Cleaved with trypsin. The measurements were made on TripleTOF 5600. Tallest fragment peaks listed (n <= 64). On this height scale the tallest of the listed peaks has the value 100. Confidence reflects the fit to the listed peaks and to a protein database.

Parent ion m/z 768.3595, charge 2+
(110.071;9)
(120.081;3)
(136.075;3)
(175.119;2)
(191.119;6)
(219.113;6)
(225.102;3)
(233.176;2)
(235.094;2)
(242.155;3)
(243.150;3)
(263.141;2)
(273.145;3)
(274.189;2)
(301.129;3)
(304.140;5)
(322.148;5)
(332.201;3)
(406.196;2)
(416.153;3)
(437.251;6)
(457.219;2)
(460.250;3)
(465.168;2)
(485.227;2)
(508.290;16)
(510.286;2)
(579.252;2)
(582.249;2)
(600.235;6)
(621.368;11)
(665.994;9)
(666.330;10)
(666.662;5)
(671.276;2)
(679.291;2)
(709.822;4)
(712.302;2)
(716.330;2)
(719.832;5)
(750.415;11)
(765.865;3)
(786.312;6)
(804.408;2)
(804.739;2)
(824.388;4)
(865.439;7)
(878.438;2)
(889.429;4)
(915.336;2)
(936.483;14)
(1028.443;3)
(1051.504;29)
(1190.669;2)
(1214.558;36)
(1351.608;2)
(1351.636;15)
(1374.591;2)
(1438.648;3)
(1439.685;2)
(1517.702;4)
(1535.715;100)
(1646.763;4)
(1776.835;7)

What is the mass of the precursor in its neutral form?
Result 1534.704 Da; calc: (m/z − 1.00728) × 2.

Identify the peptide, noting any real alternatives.
PSHYDADEIAYVR (confident)

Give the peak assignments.
p 1535.715, y10 1214.558, y9 1051.504, y4 508.290, y11 1351.636, y8 936.483, y6 750.415, y5 621.368, imm. H 110.071, y7 865.439, y3 437.251, b5 600.235, b7 786.312, b3-18 304.140, b3 322.148, y12^2 719.832, int HY 301.129, y12 1438.648, b9 1028.443, imm. Y 136.075, int HYD 416.153, y2 274.189, b8 915.336, y1 175.119, b6 671.276, int YV 263.141

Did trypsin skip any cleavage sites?
No, none.